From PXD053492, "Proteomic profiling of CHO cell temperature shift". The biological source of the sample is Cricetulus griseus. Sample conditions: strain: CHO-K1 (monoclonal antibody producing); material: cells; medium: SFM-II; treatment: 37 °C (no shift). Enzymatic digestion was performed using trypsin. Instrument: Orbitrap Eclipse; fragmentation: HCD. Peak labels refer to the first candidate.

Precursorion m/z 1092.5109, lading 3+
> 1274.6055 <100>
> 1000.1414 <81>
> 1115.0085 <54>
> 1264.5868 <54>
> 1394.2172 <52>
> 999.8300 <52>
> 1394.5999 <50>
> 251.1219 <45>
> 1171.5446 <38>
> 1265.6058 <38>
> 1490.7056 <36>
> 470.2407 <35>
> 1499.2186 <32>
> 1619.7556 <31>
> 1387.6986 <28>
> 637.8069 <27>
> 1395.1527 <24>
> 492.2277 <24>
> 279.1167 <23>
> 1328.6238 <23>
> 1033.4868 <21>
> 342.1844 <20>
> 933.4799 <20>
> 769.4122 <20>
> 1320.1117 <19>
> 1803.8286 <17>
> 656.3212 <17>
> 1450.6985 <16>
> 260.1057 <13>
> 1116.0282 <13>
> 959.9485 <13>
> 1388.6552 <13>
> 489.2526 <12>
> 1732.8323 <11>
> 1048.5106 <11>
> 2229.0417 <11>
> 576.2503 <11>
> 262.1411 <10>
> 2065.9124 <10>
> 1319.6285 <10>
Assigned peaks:
| m/z | ion |
|---|---|
| 262.14 | y2 +DK |
| 492.23 | y4 +TE |
| 933.48 | y8 |
| 1048.51 | y9 +D |
| 1274.61 | y11 +PE |
| 637.81 | y11++ |
| 1387.70 | y12 +L |
| 1490.71 | y13 +C |
| 1619.76 | y14 +E |
| 1732.83 | y15 +L |
| 959.95 | y17++ +DA |
| 1033.49 | y18++ +F |
| 2229.04 | y19 +Y |
| 1115.01 | y19++ |
| 1171.54 | y20++ +L |
| 1264.59 | y21++ +W |
| 1328.62 | y22++ +Q |
| 1450.70 | y24++ +IM |
| 1499.22 | y25++ +P |
| 279.12 | b2 +FM |
| 489.25 | b4 +PI |
| 1319.63 | y22-H2O++ |
| 1320.11 | y22-NH3++ |
| 251.12 | a2 |
| 260.11 | int. MQ |
| 342.18 | int. MPI |
| 470.24 | int. PIMQ |
| 656.32 | int. PIMQW |
Ranking: {"FMPIMQWLYFDALECLPEDKEALTEDK": "secure, 99%"}
PTMs: none
Chemical formula: C150H223N31O45S3
Intensity explained: 67%
From protein: Ubiquitin-like modifier-activating enzyme 1 (Uba1, G3IBG3)
Protein's organism: Cricetulus griseus
Measured neutral mass: 3274.511 Da